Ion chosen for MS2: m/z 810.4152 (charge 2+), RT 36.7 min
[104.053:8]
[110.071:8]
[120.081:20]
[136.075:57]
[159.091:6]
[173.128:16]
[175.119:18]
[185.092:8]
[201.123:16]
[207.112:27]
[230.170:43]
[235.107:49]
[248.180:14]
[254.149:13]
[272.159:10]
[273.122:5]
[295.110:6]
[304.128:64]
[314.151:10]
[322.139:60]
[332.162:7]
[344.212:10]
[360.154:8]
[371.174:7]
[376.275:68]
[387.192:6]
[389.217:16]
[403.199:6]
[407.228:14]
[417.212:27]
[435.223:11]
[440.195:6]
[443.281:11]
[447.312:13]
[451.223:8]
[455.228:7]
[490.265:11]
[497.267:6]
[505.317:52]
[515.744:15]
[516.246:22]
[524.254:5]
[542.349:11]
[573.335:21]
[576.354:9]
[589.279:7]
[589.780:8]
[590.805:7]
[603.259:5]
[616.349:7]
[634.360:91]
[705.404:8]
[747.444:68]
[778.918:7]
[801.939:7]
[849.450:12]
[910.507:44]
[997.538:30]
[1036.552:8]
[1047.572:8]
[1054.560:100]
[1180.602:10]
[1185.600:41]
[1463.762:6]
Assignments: 376.275 y1+ +K[+229.1629] | 505.317 y2+ +E | 634.360 y3+ +E | 747.444 y4+ +I | 910.507 y5+ +Y | 997.538 y6+ +S | 1054.560 y7+ +G | 1185.600 y8+ +M | 235.107 b2+ +YA | 322.139 b3+ +S | 435.223 b4+ +L | 616.349 y3-H2O+ | 490.265 y6-H2O++ | 1036.552 y7-H2O+ | 304.128 b3-H2O+ | 417.212 b4-H2O+ | 207.112 a2+ | 407.228 a4+ | 173.128 int(SL-CO) | 201.123 int(SL) | 254.149 int(ASL-H2O) | 272.159 int(ASL) | 314.151 int(SLM-H2O) | 332.162 int(SLM) | 403.199 int(ASLM) | 104.053 imm M | 136.075 imm Y | 230.170 tag ion
Leading candidate: YASLMGSYIEEK[+229.1629] (confident, 99%)
Modified residues: a TMT 6/10/11-plex tag on K12 | Calculated monoisotopic mass: 1618.8116 Da | Precursor mass error: +2.7 ppm | Share of listed intensity explained: 73% | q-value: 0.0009 | Protein: Large ribosomal subunit protein uL10 (rplJ, A0ABX6NLF8) | Organism: Oceanidesulfovibrio marinus | Observed mass: 1618.816 Da | Order not shown by the fragments: Y1-A2

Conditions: The sample originates from Oceanidesulfovibrio marinus. Experimental condition: run type: fraction series; strain: CS1; material: cells. Enzyme: trypsin. MS/MS on Q Exactive Plus, fragmentation by HCD.